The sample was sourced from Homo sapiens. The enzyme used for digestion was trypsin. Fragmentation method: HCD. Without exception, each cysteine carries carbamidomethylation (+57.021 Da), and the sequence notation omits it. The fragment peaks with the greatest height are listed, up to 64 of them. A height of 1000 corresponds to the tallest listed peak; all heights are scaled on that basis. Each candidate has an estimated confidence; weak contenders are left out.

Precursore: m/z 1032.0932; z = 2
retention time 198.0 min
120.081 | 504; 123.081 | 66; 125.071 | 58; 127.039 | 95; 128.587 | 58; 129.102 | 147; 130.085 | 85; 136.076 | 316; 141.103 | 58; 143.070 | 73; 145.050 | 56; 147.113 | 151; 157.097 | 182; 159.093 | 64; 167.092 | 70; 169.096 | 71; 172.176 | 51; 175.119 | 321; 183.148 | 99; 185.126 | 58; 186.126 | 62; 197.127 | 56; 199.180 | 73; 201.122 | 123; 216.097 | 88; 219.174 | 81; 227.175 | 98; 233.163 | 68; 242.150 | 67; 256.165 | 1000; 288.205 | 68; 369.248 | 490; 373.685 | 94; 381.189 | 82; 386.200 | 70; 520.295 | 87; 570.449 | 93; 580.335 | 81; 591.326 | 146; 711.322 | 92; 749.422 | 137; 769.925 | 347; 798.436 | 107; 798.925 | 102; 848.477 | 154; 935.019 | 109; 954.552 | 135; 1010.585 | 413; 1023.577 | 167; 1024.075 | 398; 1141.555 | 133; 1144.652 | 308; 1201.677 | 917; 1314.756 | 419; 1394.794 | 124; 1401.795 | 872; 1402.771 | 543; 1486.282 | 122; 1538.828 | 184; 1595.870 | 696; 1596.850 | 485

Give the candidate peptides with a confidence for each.
1. [Carbamyl]-LVIVGHSLGGGAAALLATMLR [99%]

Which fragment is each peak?
175.119 → y(1) +R
288.205 → y(2) +L
520.295 → y(4) +TM
591.326 → y(5) +A
1144.652 → y(12)
1201.677 → y(13) +G
1314.756 → y(14) +L
1401.795 → y(15) +S
1538.828 → y(16) +H
769.925 → y(16)^2
1595.870 → y(17) +G
798.436 → y(17)^2
157.097 → b(1) +[Carbamyl]-L
256.165 → b(2) +V
369.248 → b(3) +I
749.422 → b(7)
129.102 → a(1)
1023.577 → parent-NH3^2
199.180 → internal LL-CO
201.122 → internal SL
227.175 → internal LL
381.189 → internal VGHS
1024.075 → parent-NH3^2 iso1

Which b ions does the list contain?
b1, b2, b3 and b7.

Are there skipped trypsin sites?
None.

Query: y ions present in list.
y1, y2, y4, y5, y12, y13, y14, y15, y16 and y17.